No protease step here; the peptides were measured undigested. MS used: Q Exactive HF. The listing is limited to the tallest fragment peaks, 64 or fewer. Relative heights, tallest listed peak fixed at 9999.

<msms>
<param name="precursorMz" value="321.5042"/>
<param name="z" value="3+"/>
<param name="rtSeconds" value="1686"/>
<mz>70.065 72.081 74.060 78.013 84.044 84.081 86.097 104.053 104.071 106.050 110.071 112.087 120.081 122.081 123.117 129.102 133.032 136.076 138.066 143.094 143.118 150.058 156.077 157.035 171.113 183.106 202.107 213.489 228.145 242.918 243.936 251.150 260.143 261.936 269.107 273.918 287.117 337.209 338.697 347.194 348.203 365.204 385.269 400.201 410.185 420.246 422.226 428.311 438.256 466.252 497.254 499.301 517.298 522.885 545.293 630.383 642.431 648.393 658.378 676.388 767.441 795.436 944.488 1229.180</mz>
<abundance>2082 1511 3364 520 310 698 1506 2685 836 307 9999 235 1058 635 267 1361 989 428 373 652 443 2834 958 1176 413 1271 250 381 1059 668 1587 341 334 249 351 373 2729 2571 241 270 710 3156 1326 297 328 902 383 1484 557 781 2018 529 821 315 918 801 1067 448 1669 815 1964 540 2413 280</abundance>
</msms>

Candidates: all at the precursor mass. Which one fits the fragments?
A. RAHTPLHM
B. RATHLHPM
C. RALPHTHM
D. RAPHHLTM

A, namely RAHTPLHM. Count of matched b and y ions: 10 for A, 4 for B, 5 for C and 2 for D.

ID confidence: 0.99
Fragment ions: 150.058 (y1+), 287.117 (y2+), 400.201 (y3+), 497.254 (y4+), 228.145 (b2+), 365.204 (b3+), 183.106 (b3++), 466.252 (b4+), 676.388 (b6+), 338.697 (b6++), 269.107 (y2-H2O+), 347.194 (b3-H2O+), 545.293 (b5-H2O+), 658.378 (b6-H2O+), 795.436 (b7-H2O+), 337.209 (a3+), 438.256 (a4+), 648.393 (a6+), 251.150 (internal LH), 348.203 (internal PLH), 70.065 (imm. P), 74.060 (imm. T), 86.097 (imm. L/I), 104.053 (imm. M), 110.071 (imm. H), 112.087 (imm. R-NH3)